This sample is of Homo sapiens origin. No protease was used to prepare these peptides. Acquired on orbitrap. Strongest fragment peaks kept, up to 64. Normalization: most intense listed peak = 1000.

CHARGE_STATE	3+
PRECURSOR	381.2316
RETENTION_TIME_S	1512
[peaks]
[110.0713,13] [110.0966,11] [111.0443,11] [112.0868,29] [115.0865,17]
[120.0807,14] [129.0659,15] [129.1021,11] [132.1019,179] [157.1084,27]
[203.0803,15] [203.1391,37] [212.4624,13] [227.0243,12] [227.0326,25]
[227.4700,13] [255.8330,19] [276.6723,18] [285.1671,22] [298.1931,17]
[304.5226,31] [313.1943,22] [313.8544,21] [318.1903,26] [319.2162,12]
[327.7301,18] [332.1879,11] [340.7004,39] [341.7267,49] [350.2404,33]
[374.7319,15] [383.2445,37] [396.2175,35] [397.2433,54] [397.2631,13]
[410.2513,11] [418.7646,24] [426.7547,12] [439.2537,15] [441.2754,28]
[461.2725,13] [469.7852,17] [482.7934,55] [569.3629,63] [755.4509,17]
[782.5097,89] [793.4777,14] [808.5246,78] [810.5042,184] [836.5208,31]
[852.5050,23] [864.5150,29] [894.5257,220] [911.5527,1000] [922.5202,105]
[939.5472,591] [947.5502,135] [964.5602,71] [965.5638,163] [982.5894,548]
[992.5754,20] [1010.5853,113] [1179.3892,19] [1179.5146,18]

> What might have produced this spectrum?
RQKRLQEAL 95%

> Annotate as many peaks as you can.
a7 (911.5527), b7 (939.5472), a8 (982.5894), b6 (810.5042), y1 (132.1019), b8 (1010.5853), b7-NH3 (922.5202), a6 (782.5097), b4 (569.3629), b6-NH3^2+ (397.2433), b5^2+ (341.7267), y2 (203.1391), immonium R-NH3 (112.0868), b2 (285.1671), b8-H2O (992.5754), b4-NH3^2+ (276.6723), b6-NH3 (793.4777), b7-H2O^2+ (461.2725)

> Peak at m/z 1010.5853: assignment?
That peak, m/z 1010.5853, is b8: the first 8 residues (RQKRLQEA), charge 1+.

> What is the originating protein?
Caldesmon (CALD1, Q05682), residues 107 to 115.